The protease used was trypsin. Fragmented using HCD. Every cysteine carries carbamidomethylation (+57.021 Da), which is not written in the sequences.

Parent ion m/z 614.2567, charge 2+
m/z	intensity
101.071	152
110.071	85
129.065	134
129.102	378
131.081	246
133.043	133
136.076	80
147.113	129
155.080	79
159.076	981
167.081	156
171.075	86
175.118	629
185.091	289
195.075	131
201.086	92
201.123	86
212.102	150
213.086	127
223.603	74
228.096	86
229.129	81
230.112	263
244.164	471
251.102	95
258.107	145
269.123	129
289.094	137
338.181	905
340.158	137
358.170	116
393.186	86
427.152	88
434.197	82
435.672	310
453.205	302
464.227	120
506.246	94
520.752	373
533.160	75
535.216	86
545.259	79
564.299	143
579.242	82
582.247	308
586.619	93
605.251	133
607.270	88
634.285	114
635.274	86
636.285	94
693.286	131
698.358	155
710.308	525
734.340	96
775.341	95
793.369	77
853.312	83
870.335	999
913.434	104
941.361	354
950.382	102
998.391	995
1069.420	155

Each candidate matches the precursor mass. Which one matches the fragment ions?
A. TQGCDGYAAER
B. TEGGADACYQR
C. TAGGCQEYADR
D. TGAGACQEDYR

The answer is D, TGAGACQEDYR. Series b and y, matched ions: 5 for A, 1 for B, 4 for C and 14 for D.

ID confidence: confident
Assigned peaks:
101.071,imm(Q)
129.065,int GA
131.081,a2+
133.043,imm(C(cam))
136.076,imm(Y)
159.076,b2+
175.118,y1+
212.102,b3-H2O+
230.112,b3+
258.107,int QE
269.123,b4-H2O+
289.094,int CQ
338.181,y2+
340.158,b5-H2O+
358.170,b5+
427.152,y6-NH3++
435.672,y6++
453.205,y3+
533.160,int CQED
535.216,y9++
582.247,y4+
605.251,p-H2O++
693.286,y5-NH3+
710.308,y5+
853.312,y6-NH3+
870.335,y6+
941.361,y7+
998.391,y8+
1069.420,y9+